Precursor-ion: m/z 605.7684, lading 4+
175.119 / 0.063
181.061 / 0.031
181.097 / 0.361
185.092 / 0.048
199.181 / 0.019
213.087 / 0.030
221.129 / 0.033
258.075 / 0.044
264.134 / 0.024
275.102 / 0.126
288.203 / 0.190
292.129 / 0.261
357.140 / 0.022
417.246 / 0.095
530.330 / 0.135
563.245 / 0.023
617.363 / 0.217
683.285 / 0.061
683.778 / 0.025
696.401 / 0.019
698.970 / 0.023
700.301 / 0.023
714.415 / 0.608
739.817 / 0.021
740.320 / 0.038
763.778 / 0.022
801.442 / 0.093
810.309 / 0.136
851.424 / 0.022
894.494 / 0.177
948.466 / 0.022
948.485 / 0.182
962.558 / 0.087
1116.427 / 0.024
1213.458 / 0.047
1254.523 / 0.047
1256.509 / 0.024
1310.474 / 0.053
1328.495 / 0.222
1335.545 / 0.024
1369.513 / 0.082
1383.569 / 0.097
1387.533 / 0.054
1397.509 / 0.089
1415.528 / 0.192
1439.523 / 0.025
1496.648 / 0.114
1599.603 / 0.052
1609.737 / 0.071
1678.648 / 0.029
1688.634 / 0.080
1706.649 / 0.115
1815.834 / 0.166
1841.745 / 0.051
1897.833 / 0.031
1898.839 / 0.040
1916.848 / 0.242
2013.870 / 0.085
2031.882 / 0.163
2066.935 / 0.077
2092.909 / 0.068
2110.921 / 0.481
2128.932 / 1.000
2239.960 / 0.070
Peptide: YQPDGSYLIEEGNDSPSLELR with a calcium ion in place of two protons (+37.947 Da) (unlocalised)
Match confidence: very likely
Neutral mass: 2419.044 Da
Ion assignments: 175.119 y1, 288.203 y2, 417.246 y3, 530.330 y4, 617.363 y5, 714.415 y6, 801.442 y7, 563.245 y10^2, 1254.523 y11, 1383.569 y12, 1496.648 y13, 1609.737 y14, 1916.848 y17, 2031.882 y18, 2128.932 y19, 292.129 b2, 1706.649 b15, 696.401 y6-H2O, 683.285 y12-H2O^2, 683.778 y12-NH3^2, 740.320 y13-NH3^2, 1898.839 y17-H2O, 2013.870 y18-H2O, 2110.921 y19-H2O, 2239.960 y20-NH3, 275.102 b2-NH3, 1688.634 b15-H2O, 264.134 a2, 1678.648 a15, 185.092 internal SP, 213.087 internal PD, 357.140 internal PDGS

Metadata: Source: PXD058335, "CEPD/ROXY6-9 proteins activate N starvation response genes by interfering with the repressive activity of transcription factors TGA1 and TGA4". Taxonomy: Arabidopsis thaliana. Digestion of the proteins employed trypsin. MS instrument: Q Exactive HF. Fragment m/z values are singly charged equivalents where a charge could be assigned, and as recorded otherwise.